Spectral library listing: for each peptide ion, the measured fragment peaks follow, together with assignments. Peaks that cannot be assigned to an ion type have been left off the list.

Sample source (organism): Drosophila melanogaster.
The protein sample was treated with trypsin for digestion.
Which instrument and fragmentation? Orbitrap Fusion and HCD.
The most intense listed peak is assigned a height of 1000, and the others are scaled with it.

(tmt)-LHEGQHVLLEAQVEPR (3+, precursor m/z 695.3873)
[
158.093; 47 [y1-NH3]
175.120; 161 [y1]
199.181; 40 [LL-CO internal]
200.104; 67 [AQ internal]
209.140; 143 [HV-CO internal]
213.160; 32 [VL internal]
227.176; 44 [LL internal]
230.171; 162 [whole tag]
237.135; 76 [HV internal]
240.661; 39 [b2++]
243.134; 56 [LE internal]
249.099; 37 [HE-H2O internal]
255.146; 268 [y2-NH3]
267.109; 39 [HE internal]
272.172; 1000 [y2]
305.182; 60 [b3++]
311.136; 52 [EAQ-H2O internal]
315.260; 87 [a1]
323.147; 34 [GQH internal]
329.146; 67 [EAQ internal]
333.693; 93 [b4++]
343.255; 205 [b1]
397.723; 252 [b5++]
401.215; 37 [y3]
427.256; 32 [LLEA internal]
428.215; 41 [EAQV internal]
442.231; 41 [LEAQ internal]
452.193; 55 [HEGQ internal]
452.318; 57 [a2]
457.247; 77 [b6-H2O++]
457.741; 57 [b6-NH3++]
466.252; 890 [b6++]
480.315; 273 [b2]
500.285; 67 [y4]
515.787; 286 [b7++]
572.330; 129 [b8++]
572.831; 129 [b8++ M+1]
581.363; 42 [a3]
609.359; 219 [b3]
628.344; 73 [y5]
666.380; 250 [b4]
699.382; 307 [y6]
766.445; 252 [a5]
794.440; 890 [b5]
828.425; 270 [y7]
903.504; 37 [a6]
931.500; 65 [b6]
941.510; 335 [y8]
1054.594; 460 [y9]
1153.663; 104 [y10]
1154.666; 125 [y10 M+1]
]
Confidence: high

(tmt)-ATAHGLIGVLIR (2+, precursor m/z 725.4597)
[
175.119; 494 [y1]
230.170; 1000 [whole tag]
271.176; 94 [y2-NH3]
273.212; 256 [a1]
288.203; 122 [y2]
301.207; 355 [b1]
374.260; 80 [a2]
384.261; 67 [y3-NH3]
390.732; 340 [b6++]
401.287; 60 [y3]
402.255; 329 [b2]
445.297; 126 [a3]
447.274; 149 [b7++]
473.292; 348 [b3]
475.785; 633 [b8++]
525.319; 208 [b9++]
557.377; 130 [y5]
581.861; 89 [b10++]
582.357; 145 [a4]
610.351; 196 [b4]
667.373; 191 [b5]
670.461; 117 [y6]
716.454; 155 [prec-H2O++]
752.462; 80 [a6]
780.457; 200 [b6]
783.546; 79 [y7]
840.567; 462 [y8]
893.543; 115 [b7]
950.563; 150 [b8]
977.626; 376 [y9]
1048.664; 237 [y10]
1049.629; 86 [b9]
1149.711; 310 [y11]
1162.715; 86 [b10]
]
Confidence: high

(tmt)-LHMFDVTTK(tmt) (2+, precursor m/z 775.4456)
[
230.170; 1000 [whole tag]
241.112; 33 [HM-CO internal]
269.107; 135 [HM internal]
315.259; 343 [a1]
343.254; 574 [b1]
376.276; 314 [y1]
394.143; 34 [MFD internal]
416.175; 26 [HMF internal]
437.228; 22 [b5++]
452.318; 159 [a2]
477.324; 240 [y2]
480.313; 550 [b2]
531.202; 96 [HMFD internal]
578.372; 358 [y3]
583.359; 95 [a3]
604.321; 78 [y8++]
611.354; 285 [b3]
659.430; 18 [y4-H2O]
677.440; 447 [y4]
730.428; 57 [a4]
758.423; 119 [b4]
766.440; 40 [prec-H2O++]
792.467; 246 [y5]
873.450; 542 [b5]
921.525; 19 [y6-H2O]
939.536; 408 [y6]
944.524; 39 [a6]
972.519; 124 [b6]
1055.556; 41 [b7-H2O]
1070.576; 291 [y7]
1073.566; 50 [b7]
1156.603; 23 [b8-H2O]
1174.614; 18 [b8]
1189.625; 17 [y8-H2O]
1207.635; 230 [y8]
]
Confidence: high

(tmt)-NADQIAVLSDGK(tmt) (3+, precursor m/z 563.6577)
[
173.129; 16 [LS-CO internal]
201.123; 21 [LS internal]
230.170; 162 [whole tag]
344.213; 35 [b1]
376.276; 93 [y1]
415.250; 54 [b2]
433.297; 475 [y2]
530.277; 274 [b3]
530.314; 15 [y3-H2O]
548.324; 250 [y3]
617.346; 42 [y4-H2O]
630.341; 51 [a4]
635.356; 582 [y4]
658.336; 1000 [b4]
730.430; 32 [y5-H2O]
743.425; 50 [a5]
748.441; 232 [y5]
771.420; 274 [b5]
814.463; 31 [a6]
842.458; 550 [b6]
847.509; 74 [y6]
913.531; 20 [a7]
918.547; 27 [y7]
941.526; 146 [b7]
]
Confidence: high

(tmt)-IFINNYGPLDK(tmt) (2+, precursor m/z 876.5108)
[
120.081; 25 [imm(F)]
229.093; 20 [NN internal]
230.170; 1000 [whole tag]
315.259; 299 [a1]
343.254; 460 [b1]
376.275; 569 [y1]
462.328; 85 [a2]
490.323; 479 [b2]
491.303; 126 [y2]
575.412; 66 [a3]
603.407; 179 [b3]
689.455; 29 [a4]
701.440; 225 [y4]
717.450; 172 [b4]
758.461; 346 [y5]
803.498; 59 [a5]
831.493; 201 [b5]
867.995; 57 [prec-NH3++]
921.525; 126 [y6]
966.561; 77 [a6]
994.556; 89 [b6]
1035.567; 77 [y7]
1051.578; 77 [b7]
1132.584; 36 [y8-NH3]
1149.610; 94 [y8]
1262.696; 42 [y9]
1359.709; 25 [b10-NH3]
1376.742; 42 [b10]
1409.763; 49 [y10]
]
Confidence: high

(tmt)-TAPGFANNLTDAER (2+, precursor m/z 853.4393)
[
158.093; 71 [y1-NH3]
175.119; 476 [y1]
201.087; 50 [AE internal]
230.170; 794 [whole tag]
302.150; 66 [PGF internal]
303.223; 294 [a1]
331.218; 825 [b1]
358.172; 56 [y3-NH3]
373.187; 71 [APGF internal]
374.260; 344 [a2]
375.199; 1000 [y3]
384.244; 100 [b2-H2O]
402.255; 702 [b2]
473.199; 63 [y4-NH3]
487.230; 66 [PGFAN internal]
490.226; 93 [y4]
556.329; 166 [b4]
591.273; 90 [y5]
601.274; 54 [PGFANN internal]
675.403; 150 [a5]
703.398; 237 [b5]
704.358; 89 [y6]
774.435; 178 [b6]
801.374; 65 [y7-NH3]
818.401; 82 [y7]
844.434; 66 [prec-H2O++]
844.932; 81 [prec-NH3++]
888.478; 134 [b7]
915.418; 55 [y8-NH3]
932.444; 95 [y8]
1002.521; 154 [b8]
1003.480; 131 [y9]
1150.549; 57 [y10]
1207.570; 128 [y11]
1287.596; 83 [y12-NH3]
1304.623; 687 [y12]
1331.682; 86 [b11]
1375.660; 209 [y13]
]
Confidence: high